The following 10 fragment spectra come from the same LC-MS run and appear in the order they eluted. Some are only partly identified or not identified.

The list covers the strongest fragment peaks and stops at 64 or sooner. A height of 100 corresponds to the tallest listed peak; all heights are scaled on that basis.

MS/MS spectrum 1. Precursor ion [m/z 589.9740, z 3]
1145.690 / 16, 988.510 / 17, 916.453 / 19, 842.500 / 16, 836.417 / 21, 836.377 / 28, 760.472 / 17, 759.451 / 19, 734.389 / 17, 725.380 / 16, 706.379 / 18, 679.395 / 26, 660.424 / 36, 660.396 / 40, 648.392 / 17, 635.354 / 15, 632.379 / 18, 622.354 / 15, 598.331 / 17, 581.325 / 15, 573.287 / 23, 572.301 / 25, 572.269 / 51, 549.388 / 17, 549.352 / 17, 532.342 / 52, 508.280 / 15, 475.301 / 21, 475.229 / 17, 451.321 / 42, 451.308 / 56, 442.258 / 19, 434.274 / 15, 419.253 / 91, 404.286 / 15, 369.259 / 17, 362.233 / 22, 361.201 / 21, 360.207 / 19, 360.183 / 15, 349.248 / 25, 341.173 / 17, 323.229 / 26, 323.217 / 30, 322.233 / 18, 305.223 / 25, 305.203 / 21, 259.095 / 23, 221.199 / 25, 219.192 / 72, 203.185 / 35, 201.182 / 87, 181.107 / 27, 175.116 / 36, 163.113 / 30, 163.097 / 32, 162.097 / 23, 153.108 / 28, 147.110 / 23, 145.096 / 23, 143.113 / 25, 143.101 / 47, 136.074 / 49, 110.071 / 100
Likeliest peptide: no peptide assigned
Precursor neutral mass: 1766.900 Da

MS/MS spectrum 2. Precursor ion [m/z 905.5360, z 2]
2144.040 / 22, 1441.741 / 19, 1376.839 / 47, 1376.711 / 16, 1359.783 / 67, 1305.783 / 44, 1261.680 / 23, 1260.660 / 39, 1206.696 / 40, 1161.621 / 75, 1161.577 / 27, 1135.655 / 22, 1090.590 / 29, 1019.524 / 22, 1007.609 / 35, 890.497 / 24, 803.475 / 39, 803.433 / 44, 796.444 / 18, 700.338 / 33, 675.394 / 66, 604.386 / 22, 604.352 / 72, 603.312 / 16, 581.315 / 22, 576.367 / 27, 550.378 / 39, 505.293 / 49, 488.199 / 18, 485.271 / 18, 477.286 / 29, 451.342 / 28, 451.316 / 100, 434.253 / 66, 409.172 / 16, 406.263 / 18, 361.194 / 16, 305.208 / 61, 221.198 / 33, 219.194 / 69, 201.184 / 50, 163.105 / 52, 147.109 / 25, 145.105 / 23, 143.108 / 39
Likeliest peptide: (itraq8)-EAVAQSEAAVVK(itraq8), probability 99%
Mods: an iTRAQ 8-plex tag on the N-terminus and an iTRAQ 8-plex tag on K12 | Formula: C65[13C]14H136N20[15N]2O25 | Calculated mass: 1809.0457 Da | Precursor neutral mass: 1809.057 Da | Order taken from the database: none
Assigned peaks:
| m/z | ion |
|---|---|
| 406.263 | a1 |
| 434.253 | b1 |
| 451.316 | y1 |
| 477.286 | a2 |
| 505.293 | b2 |
| 550.378 | y2 |
| 576.367 | a3 |
| 604.352 | b3 |
| 675.394 | b4 |
| 890.497 | b6 |
| 1007.609 | y7 |
| 1019.524 | b7 |
| 1090.590 | b8 |
| 1135.655 | y8 |
| 1161.621 | b9 |
| 1206.696 | y9 |
| 1260.660 | b10 |
| 1305.783 | y10 |
| 1359.783 | y11-NH3 |

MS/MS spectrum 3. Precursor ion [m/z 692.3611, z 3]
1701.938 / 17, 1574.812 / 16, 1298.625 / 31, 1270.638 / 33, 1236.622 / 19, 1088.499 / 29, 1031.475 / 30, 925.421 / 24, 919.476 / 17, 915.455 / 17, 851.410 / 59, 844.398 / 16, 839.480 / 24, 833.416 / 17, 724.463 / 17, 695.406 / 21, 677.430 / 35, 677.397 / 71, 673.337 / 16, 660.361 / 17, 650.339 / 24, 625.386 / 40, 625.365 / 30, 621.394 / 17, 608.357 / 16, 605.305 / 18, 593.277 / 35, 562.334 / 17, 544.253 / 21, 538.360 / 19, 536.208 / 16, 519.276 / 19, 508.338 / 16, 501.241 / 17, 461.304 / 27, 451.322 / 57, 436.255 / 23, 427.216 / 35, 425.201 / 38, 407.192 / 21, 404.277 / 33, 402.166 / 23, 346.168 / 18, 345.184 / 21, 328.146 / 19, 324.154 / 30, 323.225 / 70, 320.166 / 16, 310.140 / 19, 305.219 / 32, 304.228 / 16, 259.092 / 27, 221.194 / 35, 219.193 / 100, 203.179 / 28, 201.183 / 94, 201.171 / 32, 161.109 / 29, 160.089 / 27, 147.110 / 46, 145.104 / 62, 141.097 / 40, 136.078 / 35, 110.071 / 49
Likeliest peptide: VSGEQPPETPTIDVSSK(itraq8), probability 90%
Mods: an iTRAQ 8-plex tag on K17 | Formula: C82[13C]7H147N22[15N]O33 | Calculated mass: 2074.0737 Da | Precursor neutral mass: 2074.061 Da | Order taken from the database: V1-Q5, P6-T9, P10-I12
Assigned peaks:
| m/z | ion |
|---|---|
| 451.322 | y1 |
| 501.241 | b5 |
| 538.360 | y2 |
| 608.357 | y3-NH3 |
| 625.386 | y3 |
| 724.463 | y4 |
| 839.480 | y5 |
| 925.421 | b9 |
| 1236.622 | b12 |

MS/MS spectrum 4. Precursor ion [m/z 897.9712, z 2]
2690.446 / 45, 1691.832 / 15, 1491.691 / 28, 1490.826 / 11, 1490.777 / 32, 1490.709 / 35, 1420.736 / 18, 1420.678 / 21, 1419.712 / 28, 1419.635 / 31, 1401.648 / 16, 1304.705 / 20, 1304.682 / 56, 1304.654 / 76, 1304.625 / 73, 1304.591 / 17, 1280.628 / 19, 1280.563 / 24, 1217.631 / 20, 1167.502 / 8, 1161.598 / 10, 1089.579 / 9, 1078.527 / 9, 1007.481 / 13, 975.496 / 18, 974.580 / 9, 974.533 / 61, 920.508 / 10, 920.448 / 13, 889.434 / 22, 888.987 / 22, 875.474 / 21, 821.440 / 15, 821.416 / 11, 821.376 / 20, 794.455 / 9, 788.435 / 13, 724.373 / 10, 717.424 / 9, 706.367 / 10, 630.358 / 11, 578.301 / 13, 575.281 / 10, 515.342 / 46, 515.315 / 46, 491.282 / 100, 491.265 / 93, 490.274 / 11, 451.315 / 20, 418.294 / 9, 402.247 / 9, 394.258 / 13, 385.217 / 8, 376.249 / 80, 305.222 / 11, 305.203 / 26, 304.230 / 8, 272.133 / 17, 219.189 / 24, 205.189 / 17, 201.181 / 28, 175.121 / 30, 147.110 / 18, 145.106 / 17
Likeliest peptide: (itraq8)-AN(deam)SGADVSASDLINR, probability 90%
Mods: an iTRAQ 8-plex tag on the N-terminus and deamidation on N2 | Formula: C66[13C]7H123N22[15N]O29 | Calculated mass: 1793.9062 Da | Precursor neutral mass: 1793.928 Da | Order taken from the database: G4-A5, D11-L12, I13-N14
Assigned peaks:
| m/z | ion |
|---|---|
| 175.121 | y1 |
| 272.133 | y2-NH3 |
| 376.249 | b1 |
| 385.217 | y3-NH3 |
| 402.247 | y3 |
| 491.282 | b2 |
| 578.301 | b3 |
| 630.358 | y5 |
| 706.367 | b5 |
| 788.435 | y7 |
| 875.474 | y8 |
| 889.434 | p-NH3(2+) |
| 920.448 | b7 |
| 974.533 | y9 |
| 1007.481 | b8 |
| 1078.527 | b9 |
| 1217.631 | y12 |
| 1304.654 | y13 |
| 1401.648 | y14-H2O |

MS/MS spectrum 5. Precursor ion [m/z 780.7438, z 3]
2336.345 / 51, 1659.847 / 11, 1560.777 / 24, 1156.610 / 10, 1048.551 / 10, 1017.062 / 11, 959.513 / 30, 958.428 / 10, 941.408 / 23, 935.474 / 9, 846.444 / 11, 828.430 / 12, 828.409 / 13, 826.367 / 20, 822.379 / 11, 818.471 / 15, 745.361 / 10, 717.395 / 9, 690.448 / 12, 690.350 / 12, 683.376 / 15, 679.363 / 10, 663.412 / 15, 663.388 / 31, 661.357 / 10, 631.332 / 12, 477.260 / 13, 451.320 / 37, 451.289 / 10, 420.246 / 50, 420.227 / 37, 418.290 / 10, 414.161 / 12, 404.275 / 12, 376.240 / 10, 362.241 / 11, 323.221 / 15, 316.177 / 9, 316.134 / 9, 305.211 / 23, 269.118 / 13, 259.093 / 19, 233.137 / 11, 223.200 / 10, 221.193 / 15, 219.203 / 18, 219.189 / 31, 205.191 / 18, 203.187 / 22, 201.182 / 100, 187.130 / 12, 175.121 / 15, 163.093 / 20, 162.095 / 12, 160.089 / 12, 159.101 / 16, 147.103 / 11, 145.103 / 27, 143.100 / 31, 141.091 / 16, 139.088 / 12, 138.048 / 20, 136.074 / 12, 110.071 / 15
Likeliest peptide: (itraq8)-N(deam)GPGNTLTNLDSSTPDK(itraq8), probability 75%
Precursor neutral mass: 2339.210 Da
Assigned peaks:
| m/z | ion |
|---|---|
| 305.211 | cleaved tag |
| 420.246 | b1 |
| 451.320 | y1 |
| 477.260 | b2 |
| 631.332 | b4 |
| 663.388 | y3 |
| 828.409 | b6-H2O |
| 846.444 | y13-H2O(2+) |
| 959.513 | b7 |
| 1156.610 | b9-H2O |

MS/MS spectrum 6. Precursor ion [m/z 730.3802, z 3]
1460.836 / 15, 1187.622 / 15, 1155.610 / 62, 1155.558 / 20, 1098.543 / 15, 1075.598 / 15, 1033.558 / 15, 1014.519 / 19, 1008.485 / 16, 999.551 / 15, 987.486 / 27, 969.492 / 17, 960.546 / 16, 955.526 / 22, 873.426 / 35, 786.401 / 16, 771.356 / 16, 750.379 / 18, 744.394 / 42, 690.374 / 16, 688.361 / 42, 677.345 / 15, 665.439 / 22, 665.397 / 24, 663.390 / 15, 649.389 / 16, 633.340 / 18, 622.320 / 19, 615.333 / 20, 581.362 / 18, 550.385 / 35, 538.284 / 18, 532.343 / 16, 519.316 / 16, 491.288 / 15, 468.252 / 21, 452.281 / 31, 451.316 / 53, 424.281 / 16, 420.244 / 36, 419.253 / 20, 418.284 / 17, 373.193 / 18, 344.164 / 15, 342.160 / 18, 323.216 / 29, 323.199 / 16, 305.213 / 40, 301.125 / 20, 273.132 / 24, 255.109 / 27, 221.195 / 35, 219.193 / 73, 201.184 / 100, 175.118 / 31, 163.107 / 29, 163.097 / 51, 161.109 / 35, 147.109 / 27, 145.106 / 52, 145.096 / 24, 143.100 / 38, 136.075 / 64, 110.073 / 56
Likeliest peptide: (itraq8)-FYEELQN(deam)GTHDVK(itraq8), probability 85%
Mods: an iTRAQ 8-plex tag on the N-terminus, deamidation on N7 and an iTRAQ 8-plex tag on K13 | Formula: C84[13C]14H149N23[15N]2O31 | Calculated mass: 2188.1262 Da | Precursor neutral mass: 2188.119 Da | Order taken from the database: L5-Q6, G8-D11
Assigned peaks:
| m/z | ion |
|---|---|
| 110.073 | imm(H) |
| 136.075 | imm(Y) |
| 305.213 | cleaved tag |
| 424.281 | a1 |
| 451.316 | y1 |
| 452.281 | b1 |
| 538.284 | y7(2+) |
| 550.385 | y2 |
| 615.333 | b2 |
| 744.394 | b3 |
| 873.426 | b4 |
| 960.546 | y6 |

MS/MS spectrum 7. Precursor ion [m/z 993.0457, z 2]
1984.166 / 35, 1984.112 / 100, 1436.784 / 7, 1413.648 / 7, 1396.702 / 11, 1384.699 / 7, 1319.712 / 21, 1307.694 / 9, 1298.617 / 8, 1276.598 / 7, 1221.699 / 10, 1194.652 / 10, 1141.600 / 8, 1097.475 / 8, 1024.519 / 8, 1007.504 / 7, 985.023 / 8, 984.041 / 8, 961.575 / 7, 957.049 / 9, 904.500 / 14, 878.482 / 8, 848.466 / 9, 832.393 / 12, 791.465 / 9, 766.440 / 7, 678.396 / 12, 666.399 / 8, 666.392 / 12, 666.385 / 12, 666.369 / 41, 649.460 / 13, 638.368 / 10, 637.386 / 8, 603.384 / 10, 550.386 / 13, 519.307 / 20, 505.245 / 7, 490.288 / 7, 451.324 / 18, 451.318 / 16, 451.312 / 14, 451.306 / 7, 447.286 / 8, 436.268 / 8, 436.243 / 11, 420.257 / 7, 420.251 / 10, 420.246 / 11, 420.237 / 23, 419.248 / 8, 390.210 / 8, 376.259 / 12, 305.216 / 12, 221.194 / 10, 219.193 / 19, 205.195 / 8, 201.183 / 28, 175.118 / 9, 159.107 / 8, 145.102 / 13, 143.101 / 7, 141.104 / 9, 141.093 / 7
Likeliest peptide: (itraq8)-DVFPNESEIVVK(itraq8) picked at isotope +1, probability 40%; (itraq8)-DVFPN(deam)ESEIVVK(itraq8), probability 30%
The 1 Da shift has two readings: isotope or deamidation.
Precursor neutral mass: 1984.077 Da (M+1 peak)
Assigned peaks, taking the likeliest candidate:
| m/z | ion |
|---|---|
| 420.237 | b1 |
| 451.318 | y1 |
| 519.307 | b2 |
| 550.386 | y2 |
| 649.460 | y3 |
| 666.369 | b3 |
| 984.041 | p-NH3(2+) |
| 1221.699 | y8 |
| 1984.112 | p |

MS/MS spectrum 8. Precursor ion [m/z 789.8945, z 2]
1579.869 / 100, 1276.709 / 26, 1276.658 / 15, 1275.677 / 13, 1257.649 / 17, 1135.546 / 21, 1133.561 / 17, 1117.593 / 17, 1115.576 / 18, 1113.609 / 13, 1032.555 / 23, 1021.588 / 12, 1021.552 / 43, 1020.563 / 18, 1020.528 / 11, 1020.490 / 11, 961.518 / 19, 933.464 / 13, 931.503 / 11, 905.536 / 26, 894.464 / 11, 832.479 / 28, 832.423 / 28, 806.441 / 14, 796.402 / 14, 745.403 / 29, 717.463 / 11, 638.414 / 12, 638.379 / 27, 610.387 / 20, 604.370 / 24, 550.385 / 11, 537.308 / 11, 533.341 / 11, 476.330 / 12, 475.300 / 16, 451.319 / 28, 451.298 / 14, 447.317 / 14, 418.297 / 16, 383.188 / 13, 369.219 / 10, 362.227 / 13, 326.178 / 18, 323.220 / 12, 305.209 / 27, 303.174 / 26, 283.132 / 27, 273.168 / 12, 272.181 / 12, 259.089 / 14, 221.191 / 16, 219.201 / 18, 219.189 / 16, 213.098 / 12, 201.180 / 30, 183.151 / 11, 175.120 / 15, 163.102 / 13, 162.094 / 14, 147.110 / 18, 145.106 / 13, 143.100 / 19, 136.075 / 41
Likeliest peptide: (itraq8)-IDAIDEATYTY, probability 99%
Mods: an iTRAQ 8-plex tag on the N-terminus | Formula: C64[13C]7H107N14[15N]O25 | Calculated mass: 1577.7768 Da | Precursor neutral mass: 1577.774 Da | Order taken from the database: D2-A3, T8-Y9, T10-Y11
Assigned peaks:
| m/z | ion |
|---|---|
| 136.075 | imm(Y) |
| 283.132 | y2 |
| 418.297 | b1 |
| 604.370 | b3 |
| 717.463 | b4 |
| 832.479 | b5 |
| 961.518 | b6 |
| 1032.555 | b7 |
| 1115.576 | b8-H2O |

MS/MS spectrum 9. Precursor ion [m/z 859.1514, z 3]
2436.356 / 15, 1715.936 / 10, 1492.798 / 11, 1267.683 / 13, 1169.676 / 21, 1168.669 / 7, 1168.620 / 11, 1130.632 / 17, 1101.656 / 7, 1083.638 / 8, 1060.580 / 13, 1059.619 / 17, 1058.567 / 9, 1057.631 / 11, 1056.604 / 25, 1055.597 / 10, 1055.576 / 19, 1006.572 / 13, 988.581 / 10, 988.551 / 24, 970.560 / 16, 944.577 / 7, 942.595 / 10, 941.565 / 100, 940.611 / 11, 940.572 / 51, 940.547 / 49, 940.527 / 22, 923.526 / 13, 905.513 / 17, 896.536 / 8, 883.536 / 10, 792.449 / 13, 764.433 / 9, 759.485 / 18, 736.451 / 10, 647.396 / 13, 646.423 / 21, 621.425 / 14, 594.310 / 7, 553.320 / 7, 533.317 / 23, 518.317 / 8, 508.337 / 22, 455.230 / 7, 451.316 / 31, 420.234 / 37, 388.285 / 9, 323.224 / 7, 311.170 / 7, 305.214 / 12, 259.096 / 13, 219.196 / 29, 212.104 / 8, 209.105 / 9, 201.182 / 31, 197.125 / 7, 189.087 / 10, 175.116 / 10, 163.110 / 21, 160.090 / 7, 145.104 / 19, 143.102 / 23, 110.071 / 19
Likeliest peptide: K(itraq8)TEEITLAGNMLSFDIGK(itraq8), probability 90%; (itraq8)-KTEEITLAGNMLSFDIGK(itraq8), probability 5%
Same sequence; the site is what is uncertain.
Mods: an iTRAQ 8-plex tag on K1 and an iTRAQ 8-plex tag on K18 | Formula: C100[13C]14H191N27[15N]2O35S | Calculated mass: 2574.4188 Da | Precursor neutral mass: 2574.432 Da | Order taken from the database: K1-E4, L7-M11
Assigned peaks, taking the likeliest candidate:
| m/z | ion |
|---|---|
| 305.214 | cleaved tag |
| 451.316 | y1 |
| 508.337 | y2 |
| 533.317 | y7-H2O(2+) |
| 621.425 | y3 |
| 736.451 | y4 |
| 792.449 | b4 |
| 883.536 | y5 |
| 905.513 | b5 |
| 970.560 | y6 |
| 988.551 | b6-H2O |
| 1006.572 | b6 |
| 1083.638 | y7 |
| 1101.656 | b7-H2O |
| 1492.798 | b11 |

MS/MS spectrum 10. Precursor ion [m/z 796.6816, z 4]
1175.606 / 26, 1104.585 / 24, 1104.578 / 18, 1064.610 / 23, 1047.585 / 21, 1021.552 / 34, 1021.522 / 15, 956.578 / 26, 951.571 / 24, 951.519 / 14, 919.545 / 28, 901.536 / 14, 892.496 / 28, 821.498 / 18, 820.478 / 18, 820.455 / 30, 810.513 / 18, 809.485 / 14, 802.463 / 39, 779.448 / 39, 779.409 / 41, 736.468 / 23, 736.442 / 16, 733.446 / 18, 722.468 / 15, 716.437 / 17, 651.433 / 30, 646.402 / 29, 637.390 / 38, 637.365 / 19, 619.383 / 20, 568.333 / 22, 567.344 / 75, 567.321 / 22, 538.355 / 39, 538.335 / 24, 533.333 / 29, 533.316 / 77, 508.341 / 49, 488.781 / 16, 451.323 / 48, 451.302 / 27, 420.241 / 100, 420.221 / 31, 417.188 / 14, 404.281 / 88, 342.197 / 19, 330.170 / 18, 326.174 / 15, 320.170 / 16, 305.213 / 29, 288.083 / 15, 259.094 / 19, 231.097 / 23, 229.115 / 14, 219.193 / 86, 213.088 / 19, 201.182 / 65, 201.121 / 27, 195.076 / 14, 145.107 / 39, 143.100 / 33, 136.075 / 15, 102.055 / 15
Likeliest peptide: (itraq8)-N(deam)ILSSVGAEADDGMIDLLLSQVEGK(itraq8), probability 99%
Mods: an iTRAQ 8-plex tag on the N-terminus, deamidation on N1 and an iTRAQ 8-plex tag on K25 | Formula: C123[13C]14H231N33[15N]2O48S | Calculated mass: 3182.6842 Da | Precursor neutral mass: 3182.697 Da | Order taken from the database: E9-L18, L19-Q21
Assigned peaks:
| m/z | ion |
|---|---|
| 102.055 | imm(E) |
| 288.083 | internal DDG |
| 305.213 | cleaved tag |
| 420.241 | b1 |
| 451.323 | y1 |
| 508.341 | y2 |
| 533.316 | b2 |
| 619.383 | y3-H2O |
| 637.390 | y3 |
| 646.402 | b3 |
| 733.446 | b4 |
| 736.442 | y4 |
| 802.463 | b5-H2O |
| 820.478 | b5 |
| 901.536 | b6-H2O |
| 919.545 | b6 |
| 1047.585 | b8 |
| 1064.610 | y7 |
| 1104.578 | y18(2+) |

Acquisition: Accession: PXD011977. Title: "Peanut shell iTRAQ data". The sample was prepared from Arachis hypogaea. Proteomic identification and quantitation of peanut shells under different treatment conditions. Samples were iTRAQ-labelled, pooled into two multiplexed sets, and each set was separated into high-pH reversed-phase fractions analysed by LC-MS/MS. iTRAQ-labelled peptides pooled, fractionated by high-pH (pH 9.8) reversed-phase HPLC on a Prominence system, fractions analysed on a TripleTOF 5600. Conditions of this sample: run type: fraction series; material: shell; extract: high-pH reversed-phase peptide fraction; itraq channels: mixed treatment conditions. For digestion, trypsin was used. Note that the instrument was TripleTOF 5600.